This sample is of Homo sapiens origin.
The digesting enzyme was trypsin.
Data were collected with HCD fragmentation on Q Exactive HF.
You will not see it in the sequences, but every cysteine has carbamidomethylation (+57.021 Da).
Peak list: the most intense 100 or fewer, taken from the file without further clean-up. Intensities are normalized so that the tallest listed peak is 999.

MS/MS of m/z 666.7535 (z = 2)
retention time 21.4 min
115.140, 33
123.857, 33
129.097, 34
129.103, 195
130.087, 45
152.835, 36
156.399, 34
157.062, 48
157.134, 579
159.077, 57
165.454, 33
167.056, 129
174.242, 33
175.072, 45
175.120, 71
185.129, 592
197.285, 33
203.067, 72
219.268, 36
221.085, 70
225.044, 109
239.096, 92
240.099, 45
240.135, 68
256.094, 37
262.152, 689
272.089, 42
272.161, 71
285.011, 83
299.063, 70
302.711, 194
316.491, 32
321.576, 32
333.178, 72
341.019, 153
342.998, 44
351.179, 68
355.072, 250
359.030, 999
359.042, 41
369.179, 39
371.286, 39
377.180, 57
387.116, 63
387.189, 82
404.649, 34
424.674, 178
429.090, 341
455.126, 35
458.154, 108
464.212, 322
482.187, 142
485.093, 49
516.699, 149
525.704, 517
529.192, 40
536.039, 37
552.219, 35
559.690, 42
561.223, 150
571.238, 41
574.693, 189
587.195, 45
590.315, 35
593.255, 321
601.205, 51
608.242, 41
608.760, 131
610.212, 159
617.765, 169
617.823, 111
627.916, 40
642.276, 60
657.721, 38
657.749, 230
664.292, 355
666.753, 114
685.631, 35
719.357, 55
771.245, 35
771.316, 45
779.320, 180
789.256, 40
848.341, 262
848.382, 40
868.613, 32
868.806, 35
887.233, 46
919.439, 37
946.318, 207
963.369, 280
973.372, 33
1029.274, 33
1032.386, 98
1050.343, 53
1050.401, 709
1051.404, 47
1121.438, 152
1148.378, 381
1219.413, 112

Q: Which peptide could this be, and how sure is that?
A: LASDS(+79.97)DAESDSR
Certainty: firm

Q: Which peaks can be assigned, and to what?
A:
* 175.120 = y1
* 262.152 = y2
* 377.180 = y3
* 464.212 = y4
* 593.255 = y5
* 664.292 = y6
* 779.320 = y7
* 946.318 = y8
* 1148.378 = y10
* 574.693 = y10(2+)
* 1219.413 = y11
* 610.212 = y11(2+)
* 185.129 = b2
* 272.161 = b3
* 387.189 = b4
* 848.341 = y8-H3PO4
* 424.674 = y8-H3PO4(2+)
* 963.369 = y9-H3PO4
* 482.187 = y9-H3PO4(2+)
* 1050.401 = y10-H3PO4
* 525.704 = y10-H3PO4(2+)
* 1121.438 = y11-H3PO4
* 561.223 = y11-H3PO4(2+)
* 601.205 = y11-H2O(2+)
* 369.179 = b4-H2O
* 571.238 = b6-H3PO4
* 642.276 = b7-H3PO4
* 771.316 = b8-H3PO4
* 973.372 = b10-H3PO4
* 157.134 = a2
* 617.765 = precursor-H3PO4(2+)
* 657.749 = precursor-H2O(2+)
* 666.753 = precursor(2+)
* 159.077 = int AS
* 175.072 = int SD-CO
* 203.067 = int SD
* 485.093 = int SDS(+79.97)D
* 1051.404 = y10-H3PO4+i

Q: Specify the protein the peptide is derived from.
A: MAP kinase-activating death domain protein (MADD, Q8WXG6), residues 816 to 827.

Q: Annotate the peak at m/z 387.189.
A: The peak at m/z 387.189 belongs to b4, i.e. the first 4 residues (LASD), charge 1+.